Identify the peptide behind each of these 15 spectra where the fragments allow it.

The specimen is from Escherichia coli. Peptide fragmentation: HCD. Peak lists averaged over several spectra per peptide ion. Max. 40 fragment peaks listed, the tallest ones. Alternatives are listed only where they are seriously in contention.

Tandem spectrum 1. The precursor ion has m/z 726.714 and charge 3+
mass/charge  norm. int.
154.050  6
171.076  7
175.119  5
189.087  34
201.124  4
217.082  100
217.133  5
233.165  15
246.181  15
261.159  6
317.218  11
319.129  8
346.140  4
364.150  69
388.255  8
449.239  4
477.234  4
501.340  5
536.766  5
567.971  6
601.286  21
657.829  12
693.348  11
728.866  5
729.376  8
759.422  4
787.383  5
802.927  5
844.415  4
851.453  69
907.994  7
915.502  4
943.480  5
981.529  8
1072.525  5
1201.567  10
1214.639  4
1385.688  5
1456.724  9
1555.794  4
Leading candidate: SEFLPFSRPAMGVEELAAVK, almost certain
PTMs: none
Protein: UDP-4-amino-4-deoxy-L-arabinose--oxoglutarate aminotransferase (arnB, P77690)
Order taken from the database: S1-E2, F6-R8, P9-V13, V19-K20
Labelled peaks:
- 189.09: a2
- 217.08: b2
- 233.17: internal-FL-CO
- 246.18: y2
- 261.16: internal-FL
- 317.22: y3
- 346.14: b3-H2O
- 364.15: b3
- 388.26: y4
- 449.24: a4
- 477.23: b4
- 501.34: y5
- 759.42: y7
- 802.93: y15(2+)
- 851.45: y16(2+)
- 907.99: y17(2+)
- 981.53: y18(2+)
- 1214.64: y12

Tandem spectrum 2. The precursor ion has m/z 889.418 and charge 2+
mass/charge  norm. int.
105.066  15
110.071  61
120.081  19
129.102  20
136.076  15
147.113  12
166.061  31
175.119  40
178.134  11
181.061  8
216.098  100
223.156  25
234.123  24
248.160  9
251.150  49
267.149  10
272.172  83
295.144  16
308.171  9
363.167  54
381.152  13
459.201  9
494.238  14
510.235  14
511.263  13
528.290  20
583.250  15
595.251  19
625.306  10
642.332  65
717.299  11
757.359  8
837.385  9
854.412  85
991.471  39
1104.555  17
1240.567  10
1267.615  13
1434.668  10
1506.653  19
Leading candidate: SQ[Deamidated]FFYIHPDNPQQR, almost certain
PTMs: deamidation on Q2
Protein: Uncharacterized protein YciO (yciO, P0AFR4)
Order taken from the database: S1-F4, P11-Q13
Labelled peaks:
- 110.07: immonium H
- 120.08: immonium F
- 136.08: immonium Y
- 175.12: y1
- 223.16: internal-IH-CO
- 251.15: internal-IH
- 267.15: internal-FF-CO
- 295.14: internal-FF
- 511.26: y4-NH3
- 528.29: y4
- 625.31: y5-NH3
- 642.33: y5
- 757.36: y6
- 837.39: y7-NH3
- 854.41: y7
- 991.47: y8
- 1104.56: y9
- 1267.62: y10

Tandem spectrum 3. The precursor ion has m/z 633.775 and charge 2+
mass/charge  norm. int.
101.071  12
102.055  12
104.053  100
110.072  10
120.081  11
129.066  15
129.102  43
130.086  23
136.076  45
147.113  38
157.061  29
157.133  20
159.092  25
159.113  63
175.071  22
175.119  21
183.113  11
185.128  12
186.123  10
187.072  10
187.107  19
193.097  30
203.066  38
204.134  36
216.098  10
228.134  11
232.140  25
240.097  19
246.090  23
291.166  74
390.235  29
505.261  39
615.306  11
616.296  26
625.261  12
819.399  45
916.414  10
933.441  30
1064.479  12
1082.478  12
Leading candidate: SDMNWQDVSGK, almost certain
PTMs: none
Protein: Periplasmic alpha-amylase (malS, P25718)
Order taken from the database: S1-D2, W5-Q6
Labelled peaks:
- 101.07: immonium Q
- 104.05: immonium M
- 129.10: y1-H2O
- 130.09: y1-NH3
- 147.11: y1
- 159.09: immonium W
- 175.07: a2
- 186.12: y2-H2O
- 187.11: y2-NH3
- 203.07: b2
- 204.13: y2
- 246.09: internal-MN
- 291.17: y3
- 390.24: y4
- 505.26: y5
- 615.31: y6-H2O
- 616.30: y6-NH3
- 625.26: p-NH3(2+)
- 819.40: y7
- 916.41: y8-NH3
- 933.44: y8
- 1064.48: y9

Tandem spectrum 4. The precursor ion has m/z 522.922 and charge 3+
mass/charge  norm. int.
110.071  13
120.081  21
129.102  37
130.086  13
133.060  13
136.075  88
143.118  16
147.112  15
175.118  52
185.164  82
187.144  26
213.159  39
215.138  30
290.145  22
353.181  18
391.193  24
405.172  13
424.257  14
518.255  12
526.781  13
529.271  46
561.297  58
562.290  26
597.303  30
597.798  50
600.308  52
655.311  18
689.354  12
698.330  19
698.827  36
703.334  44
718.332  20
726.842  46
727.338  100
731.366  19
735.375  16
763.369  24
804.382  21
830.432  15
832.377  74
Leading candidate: RIGSDAYN[Deamidated]QGLSER, almost certain
PTMs: deamidation on N8
Protein: Outer membrane protein A (ompA, P0A910)
Order taken from the database: R1-D5, G10-L11, S12-E13
Labelled peaks:
- 136.08: immonium Y
- 175.12: y1
- 391.19: y3
- 529.27: b5
- 561.30: y5
- 600.31: b6
- 689.35: y6
- 735.38: a7
- 763.37: b7
- 804.38: y7

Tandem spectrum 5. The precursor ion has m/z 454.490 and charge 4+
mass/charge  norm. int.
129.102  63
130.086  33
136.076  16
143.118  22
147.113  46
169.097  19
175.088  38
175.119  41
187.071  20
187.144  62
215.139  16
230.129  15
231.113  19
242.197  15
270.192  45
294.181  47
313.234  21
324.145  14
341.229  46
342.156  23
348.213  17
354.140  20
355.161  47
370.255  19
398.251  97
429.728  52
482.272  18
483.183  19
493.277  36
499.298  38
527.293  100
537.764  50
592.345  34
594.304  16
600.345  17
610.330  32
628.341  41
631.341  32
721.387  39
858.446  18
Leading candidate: RLAGETLSEHEVAQFK, almost certain
PTMs: none
Protein: Uronate isomerase (uxaC, P0A8G3)
Order taken from the database: R1-L2, S8-E9, A13-Q14
Labelled peaks:
- 129.10: y1-H2O
- 130.09: y1-NH3
- 147.11: y1
- 187.07: internal-GE
- 187.14: internal-TL-CO
- 215.14: internal-TL
- 242.20: a2
- 270.19: b2
- 294.18: y2
- 313.23: a3
- 341.23: b3
- 354.14: internal-SEH
- 370.26: a4
- 398.25: b4
- 429.73: y7(2+)
- 483.18: internal-SEHE
- 493.28: y4
- 499.30: a5
- 527.29: b5
- 537.76: y9(2+)
- 592.35: y5
- 594.30: y10(2+)
- 600.35: a6
- 610.33: b6-H2O
- 628.34: b6
- 721.39: y6
- 858.45: y7

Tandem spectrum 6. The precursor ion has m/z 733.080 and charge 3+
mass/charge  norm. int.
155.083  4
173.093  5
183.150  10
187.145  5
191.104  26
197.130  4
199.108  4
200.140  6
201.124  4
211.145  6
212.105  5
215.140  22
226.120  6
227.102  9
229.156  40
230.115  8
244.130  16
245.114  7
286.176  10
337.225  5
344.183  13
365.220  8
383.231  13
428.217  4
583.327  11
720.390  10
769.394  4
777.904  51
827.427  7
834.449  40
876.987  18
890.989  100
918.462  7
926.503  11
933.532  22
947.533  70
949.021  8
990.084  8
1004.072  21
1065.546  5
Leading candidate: RLPELMSLLRDDDILILTA, highly likely
PTMs: none
Protein: Phosphopentomutase (deoB, P0A6K6)
Order taken from the database: R1-D12, T18-A19
Labelled peaks:
- 173.09: y2-H2O
- 183.15: internal-LP-CO
- 187.15: internal-LT-CO
- 191.10: y2
- 197.13: internal-LT-H2O
- 199.11: internal-PE-CO
- 201.12: internal-SL
- 211.15: internal-LP
- 215.14: internal-LT
- 227.10: internal-PE
- 286.18: y3-H2O
- 720.39: b12(2+)
- 769.39: b13-NH3(2+)
- 777.90: b13(2+)
- 834.45: b14(2+)
- 890.99: b15(2+)
- 947.53: b16(2+)
- 1004.07: b17(2+)

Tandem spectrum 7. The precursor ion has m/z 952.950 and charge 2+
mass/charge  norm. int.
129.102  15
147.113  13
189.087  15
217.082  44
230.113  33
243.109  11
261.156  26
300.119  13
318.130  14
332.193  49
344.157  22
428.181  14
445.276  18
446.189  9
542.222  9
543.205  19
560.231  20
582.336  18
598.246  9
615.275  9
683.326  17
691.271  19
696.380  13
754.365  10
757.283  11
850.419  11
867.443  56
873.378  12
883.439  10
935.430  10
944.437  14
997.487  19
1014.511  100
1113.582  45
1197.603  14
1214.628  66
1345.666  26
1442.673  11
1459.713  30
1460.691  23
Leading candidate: SETQNMTVFGNNHIANK, almost certain
PTMs: none
Order taken from the database: S1-E2, G10-N11
Labelled peaks:
- 129.10: y1-H2O
- 147.11: y1
- 189.09: a2
- 217.08: b2
- 230.11: internal-TQ
- 243.11: internal-QN
- 261.16: y2
- 300.12: b3-H2O
- 318.13: b3
- 332.19: y3
- 344.16: internal-TQN
- 428.18: b4-H2O
- 445.28: y4
- 446.19: b4
- 542.22: b5-H2O
- 543.21: b5-NH3
- 560.23: b5
- 582.34: y5
- 691.27: b6
- 696.38: y6
- 850.42: y8-NH3
- 867.44: y8
- 873.38: b8-H2O
- 944.44: p-NH3(2+)
- 997.49: y9-NH3
- 1014.51: y9
- 1113.58: y10
- 1197.60: y11-NH3
- 1214.63: y11
- 1345.67: y12
- 1442.67: y13-NH3
- 1459.71: y13

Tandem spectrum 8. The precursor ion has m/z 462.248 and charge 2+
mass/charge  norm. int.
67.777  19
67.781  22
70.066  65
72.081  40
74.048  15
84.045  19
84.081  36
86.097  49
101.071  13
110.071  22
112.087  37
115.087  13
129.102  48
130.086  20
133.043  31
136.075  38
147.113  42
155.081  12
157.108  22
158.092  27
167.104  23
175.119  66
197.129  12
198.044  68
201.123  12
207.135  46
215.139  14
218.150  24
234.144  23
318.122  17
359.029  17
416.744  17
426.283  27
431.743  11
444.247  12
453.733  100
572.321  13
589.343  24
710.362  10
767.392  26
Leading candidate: RGVLYC[Carbamidomethyl]R, almost certain
PTMs: carbamidomethylation on C6
Protein: Uncharacterized protein YbhP (ybhP, P0AAW1)
Order taken from the database: V3-L4
Labelled peaks:
- 72.08: immonium V
- 86.10: immonium L/I
- 112.09: immonium R-NH3
- 133.04: immonium C(cam)
- 136.08: immonium Y
- 157.11: y1-H2O
- 158.09: y1-NH3
- 175.12: y1
- 318.12: y2-NH3
- 426.28: b4
- 453.73: p-NH3(2+)
- 572.32: b5-NH3
- 589.34: b5
- 710.36: y5
- 767.39: y6

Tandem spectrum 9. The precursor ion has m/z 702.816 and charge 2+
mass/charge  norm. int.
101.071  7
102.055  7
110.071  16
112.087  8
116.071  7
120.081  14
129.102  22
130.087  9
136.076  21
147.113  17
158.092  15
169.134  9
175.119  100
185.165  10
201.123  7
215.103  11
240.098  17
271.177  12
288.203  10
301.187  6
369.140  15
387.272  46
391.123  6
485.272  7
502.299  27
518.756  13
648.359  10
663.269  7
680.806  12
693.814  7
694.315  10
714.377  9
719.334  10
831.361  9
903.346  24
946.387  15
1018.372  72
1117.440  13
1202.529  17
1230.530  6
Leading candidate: SDDTQGPDSDVLR, highly likely
PTMs: none
Order taken from the database: S1-D2, D3-S9
Labelled peaks:
- 101.07: immonium Q
- 112.09: immonium R-NH3
- 158.09: y1-NH3
- 175.12: y1
- 215.10: internal-DV
- 271.18: y2-NH3
- 288.20: y2
- 387.27: y3
- 485.27: y4-NH3
- 502.30: y4
- 693.81: p-H2O(2+)
- 694.32: p-NH3(2+)
- 903.35: b9
- 1018.37: b10
- 1117.44: b11
- 1202.53: y11
- 1230.53: b12

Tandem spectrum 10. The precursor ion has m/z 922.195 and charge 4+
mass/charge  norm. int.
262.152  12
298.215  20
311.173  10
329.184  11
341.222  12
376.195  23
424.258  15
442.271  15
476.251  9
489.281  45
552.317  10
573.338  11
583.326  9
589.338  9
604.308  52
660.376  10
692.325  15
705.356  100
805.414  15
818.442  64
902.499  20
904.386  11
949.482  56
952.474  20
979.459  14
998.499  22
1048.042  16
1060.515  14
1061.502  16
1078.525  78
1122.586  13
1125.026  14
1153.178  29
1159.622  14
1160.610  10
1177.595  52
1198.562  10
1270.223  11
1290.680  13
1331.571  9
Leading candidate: SLIGAFAGSNPAAFHAEDGSGYQFLVEMLTDLNSR, highly likely
PTMs: none
Order taken from the database: S1-A5, G8-G21, Y22-Q23, S34-R35
Labelled peaks:
- 262.15: y2
- 376.20: y3
- 424.26: b5-H2O
- 442.27: b5
- 489.28: y4
- 589.34: b6
- 604.31: y5
- 660.38: b7
- 705.36: y6
- 818.44: y7
- 949.48: y8
- 979.46: b21(2+)
- 998.50: b11-NH3
- 1060.52: y9-H2O
- 1061.50: y9-NH3
- 1078.53: y9
- 1125.03: b23(2+)
- 1177.60: y10
- 1198.56: b24(2+)
- 1290.68: y11

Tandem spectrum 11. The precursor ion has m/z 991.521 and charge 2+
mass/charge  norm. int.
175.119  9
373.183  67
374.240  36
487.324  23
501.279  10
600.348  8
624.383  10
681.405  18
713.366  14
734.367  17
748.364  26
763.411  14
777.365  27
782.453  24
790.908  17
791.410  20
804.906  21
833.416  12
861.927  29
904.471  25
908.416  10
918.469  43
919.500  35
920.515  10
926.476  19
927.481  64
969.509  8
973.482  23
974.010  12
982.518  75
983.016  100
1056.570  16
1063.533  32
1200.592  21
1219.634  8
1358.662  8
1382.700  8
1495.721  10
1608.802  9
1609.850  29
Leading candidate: RTDKVYYHHTGHIGGIK, almost certain
PTMs: none
Protein: Large ribosomal subunit protein uL13 (rplM, P0AA10)
Order taken from the database: R1-D3
Labelled peaks:
- 373.18: b3
- 374.24: y4
- 487.32: y5
- 501.28: b4
- 600.35: b5
- 624.38: y6
- 681.41: y7
- 748.36: b12(2+)
- 763.41: b6
- 782.45: y8
- 804.91: b13(2+)
- 833.42: b14(2+)
- 861.93: b15(2+)
- 904.47: y16-H2O(2+)
- 918.47: b16(2+)
- 926.48: b7
- 982.52: p-H2O(2+)
- 983.02: p-NH3(2+)
- 1056.57: y10
- 1063.53: b8
- 1200.59: b9
- 1219.63: y11
- 1358.66: b11
- 1382.70: y12
- 1495.72: b12
- 1608.80: b13
- 1609.85: y14

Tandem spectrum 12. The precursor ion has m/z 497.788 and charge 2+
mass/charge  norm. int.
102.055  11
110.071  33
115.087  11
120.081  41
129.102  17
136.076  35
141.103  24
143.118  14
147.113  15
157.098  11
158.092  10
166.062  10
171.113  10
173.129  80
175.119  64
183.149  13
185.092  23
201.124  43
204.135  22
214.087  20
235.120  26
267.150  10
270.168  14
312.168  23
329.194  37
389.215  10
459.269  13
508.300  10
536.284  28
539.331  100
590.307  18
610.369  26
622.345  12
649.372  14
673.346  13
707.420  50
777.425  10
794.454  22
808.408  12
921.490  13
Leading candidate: SLSPAPLPGR, almost certain
PTMs: none
Protein: Enterobactin synthase component F (entF, P11454)
Order taken from the database: S1-L2, P6-L7, P8-G9
Labelled peaks:
- 157.10: internal-SP-CO
- 158.09: y1-NH3
- 173.13: a2
- 175.12: y1
- 185.09: internal-SP
- 201.12: b2
- 270.17: y5(2+)
- 312.17: y3-NH3
- 329.19: y3
- 389.22: y8-NH3(2+)
- 539.33: y5
- 610.37: y6
- 707.42: y7
- 777.43: y8-NH3
- 794.45: y8

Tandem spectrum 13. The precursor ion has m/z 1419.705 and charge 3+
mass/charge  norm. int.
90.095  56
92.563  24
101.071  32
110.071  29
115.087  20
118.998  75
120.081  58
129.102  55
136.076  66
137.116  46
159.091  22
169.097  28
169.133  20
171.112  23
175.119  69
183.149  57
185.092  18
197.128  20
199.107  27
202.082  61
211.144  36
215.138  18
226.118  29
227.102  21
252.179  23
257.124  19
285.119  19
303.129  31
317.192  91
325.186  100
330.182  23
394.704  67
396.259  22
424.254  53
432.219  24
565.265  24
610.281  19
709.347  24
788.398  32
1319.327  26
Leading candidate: SNTPLNVLALNQPENIENRVNICYFALSPEDEARDAAR, about even
Labelled peaks:
- 101.07: immonium Q
- 120.08: immonium F
- 136.08: immonium Y
- 171.11: internal-TP-CO
- 175.12: y1
- 183.15: internal-PL-CO
- 185.09: internal-SP
- 199.11: internal-TP
- 202.08: b2
- 211.14: internal-PL
- 226.12: internal-QP
- 227.10: internal-PE
- 285.12: b3-H2O
- 303.13: b3
- 317.19: y3
- 325.19: internal-PLN
- 330.18: y6(2+)
- 394.70: y7(2+)
- 424.25: internal-PLNV
- 432.22: y4
- 565.27: y10(2+)
- 610.28: b6-NH3
- 709.35: b7-NH3
- 788.40: y7

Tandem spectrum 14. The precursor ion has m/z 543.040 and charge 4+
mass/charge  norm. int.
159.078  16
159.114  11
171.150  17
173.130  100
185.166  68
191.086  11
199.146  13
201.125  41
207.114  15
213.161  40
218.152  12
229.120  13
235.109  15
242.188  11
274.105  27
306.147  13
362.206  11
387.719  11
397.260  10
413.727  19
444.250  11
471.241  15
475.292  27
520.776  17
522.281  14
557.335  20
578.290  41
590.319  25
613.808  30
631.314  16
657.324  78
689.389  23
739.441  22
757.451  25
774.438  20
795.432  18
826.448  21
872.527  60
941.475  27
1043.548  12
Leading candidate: SILKDLSVSADVDHVDLGSAK, almost certain
PTMs: none
Order taken from the database: S1-I2, L3-D5, L6-S7, G18-S19, A20-K21
Labelled peaks:
- 159.08: internal-SA
- 173.13: a2
- 201.13: b2
- 218.15: y2
- 229.12: internal-DL
- 242.19: internal-LK
- 274.11: internal-SAD
- 362.21: y4
- 413.73: y8(2+)
- 444.25: internal-KDLS
- 471.24: y9(2+)
- 475.29: y5
- 520.78: y10(2+)
- 557.34: b5
- 578.29: y11(2+)
- 590.32: y6
- 613.81: y12(2+)
- 657.32: y13(2+)
- 689.39: y7
- 739.44: b7-H2O
- 757.45: b7
- 826.45: y8
- 941.48: y9

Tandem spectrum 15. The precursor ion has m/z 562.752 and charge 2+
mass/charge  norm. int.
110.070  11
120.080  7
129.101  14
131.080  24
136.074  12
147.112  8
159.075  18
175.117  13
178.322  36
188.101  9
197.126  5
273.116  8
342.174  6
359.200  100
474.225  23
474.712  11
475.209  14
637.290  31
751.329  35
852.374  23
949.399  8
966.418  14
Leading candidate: SANTNYDPSR, almost certain
PTMs: none
Protein: Ribonucleoside-diphosphate reductase 1 subunit alpha (nrdA, P00452)
Order taken from the database: S1-A2, P8-S9
Labelled peaks:
- 131.08: a2
- 136.07: immonium Y
- 159.08: b2
- 175.12: y1
- 273.12: b3
- 342.17: y3-NH3
- 359.20: y3
- 474.23: y4
- 474.71: y8-H2O(2+)
- 637.29: y5
- 751.33: y6
- 852.37: y7
- 949.40: y8-NH3
- 966.42: y8